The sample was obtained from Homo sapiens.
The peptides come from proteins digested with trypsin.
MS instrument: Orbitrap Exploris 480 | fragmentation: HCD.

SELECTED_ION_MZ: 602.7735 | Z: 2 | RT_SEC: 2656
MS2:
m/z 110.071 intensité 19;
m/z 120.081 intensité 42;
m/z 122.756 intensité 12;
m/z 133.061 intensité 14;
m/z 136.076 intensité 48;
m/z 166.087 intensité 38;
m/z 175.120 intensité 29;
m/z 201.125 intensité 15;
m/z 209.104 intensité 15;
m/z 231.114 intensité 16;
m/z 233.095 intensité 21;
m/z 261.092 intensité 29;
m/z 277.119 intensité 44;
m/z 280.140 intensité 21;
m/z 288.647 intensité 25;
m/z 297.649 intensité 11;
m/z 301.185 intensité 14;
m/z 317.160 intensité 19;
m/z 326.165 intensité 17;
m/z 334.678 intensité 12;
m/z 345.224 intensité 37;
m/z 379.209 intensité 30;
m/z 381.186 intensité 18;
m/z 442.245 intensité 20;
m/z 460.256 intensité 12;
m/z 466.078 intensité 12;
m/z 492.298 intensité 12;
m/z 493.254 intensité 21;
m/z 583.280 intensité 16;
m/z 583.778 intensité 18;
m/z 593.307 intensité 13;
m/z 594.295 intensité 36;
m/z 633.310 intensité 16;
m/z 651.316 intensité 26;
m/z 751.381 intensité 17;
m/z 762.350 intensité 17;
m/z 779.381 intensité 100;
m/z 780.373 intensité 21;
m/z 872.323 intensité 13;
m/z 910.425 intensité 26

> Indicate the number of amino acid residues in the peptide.
Residues: 11.

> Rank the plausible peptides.
HAAVNTGQMEF
Confidence: 99%
Other candidates: none

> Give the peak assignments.
166.087 -> y1; 209.104 -> b2; 280.140 -> b3; 379.209 -> b4; 493.254 -> b5; 594.295 -> b6; 297.649 -> b6^2; 651.316 -> b7; 326.165 -> b7^2; 779.381 -> b8; 910.425 -> b9; 277.119 -> y2-H2O; 288.647 -> b6-H2O^2; 633.310 -> b7-H2O; 317.160 -> b7-H2O^2; 762.350 -> b8-NH3; 381.186 -> b8-H2O^2; 751.381 -> a8; 233.095 -> ME-CO internal; 261.092 -> ME internal; 110.071 -> imm(H); 120.081 -> imm(F)

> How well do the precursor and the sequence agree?
The computed m/z is 602.7744; the error is therefore -1.5 ppm.

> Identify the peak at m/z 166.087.
m/z: 166.087 | Ion: y1 | Description: the last residue (F), charge 1+

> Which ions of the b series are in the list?
b2, b3, b4, b5, b6, b7, b8 and b9.

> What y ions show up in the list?
y1.